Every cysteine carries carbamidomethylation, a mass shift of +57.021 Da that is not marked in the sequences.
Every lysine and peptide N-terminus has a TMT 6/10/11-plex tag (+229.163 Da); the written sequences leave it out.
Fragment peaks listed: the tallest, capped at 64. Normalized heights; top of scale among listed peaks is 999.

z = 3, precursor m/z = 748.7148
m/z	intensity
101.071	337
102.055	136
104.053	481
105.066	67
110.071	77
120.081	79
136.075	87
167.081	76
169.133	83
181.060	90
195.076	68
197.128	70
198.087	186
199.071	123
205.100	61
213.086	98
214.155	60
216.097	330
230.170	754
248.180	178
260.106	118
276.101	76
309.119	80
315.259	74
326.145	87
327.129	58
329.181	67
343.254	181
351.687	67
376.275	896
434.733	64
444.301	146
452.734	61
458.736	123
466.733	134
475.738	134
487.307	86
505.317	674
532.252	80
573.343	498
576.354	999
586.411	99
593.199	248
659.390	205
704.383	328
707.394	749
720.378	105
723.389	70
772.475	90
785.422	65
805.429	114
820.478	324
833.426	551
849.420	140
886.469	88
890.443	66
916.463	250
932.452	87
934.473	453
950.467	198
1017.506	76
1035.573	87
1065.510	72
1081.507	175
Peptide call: LTEMETM(+15.99)QSQLMAEK
Confidence: 55%
Lower-ranked matches: LTEM(+15.99)ETMQSQLMAEK 40%
Same sequence; the site is what is uncertain.
From protein: Myosin-9 (Myh9, Q8VDD5) | Residues: 868-882 | Taxon: Mus musculus
Fragment ions (first sequence): 101.071: imm Q | 102.055: imm E | 104.053: imm M | 198.087: int. QS-H2O | 216.097: int. QS | 230.170: tag ion | 276.101: int. M(+15.99)Q | 315.259: a1 | 329.181: int. SQL | 343.254: b1 | 376.275: y1 | 444.301: b2 | 487.307: y2-H2O | 505.317: y2 | 573.343: b3 | 576.354: y3 | 704.383: b4 | 707.394: y4 | 805.429: a5 | 820.478: y5 | 833.426: b5 | 916.463: b6-H2O | 934.473: b6 | 1017.506: b7-CH4SO | 1035.573: y7 | 1081.507: b7

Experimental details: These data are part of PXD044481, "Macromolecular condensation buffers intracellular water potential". Sample from Mus musculus. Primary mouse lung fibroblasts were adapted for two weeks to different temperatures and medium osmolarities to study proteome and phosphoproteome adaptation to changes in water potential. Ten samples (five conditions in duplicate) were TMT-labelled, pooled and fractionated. Sample conditions: material: primary lung fibroblasts; tmt channels: control, hypoosmotic, hyperosmotic, low temperature, high temperature (duplicates) mixed in one run. The enzyme used for digestion was trypsin. Fragmentation by HCD; spectra measured on Q Exactive.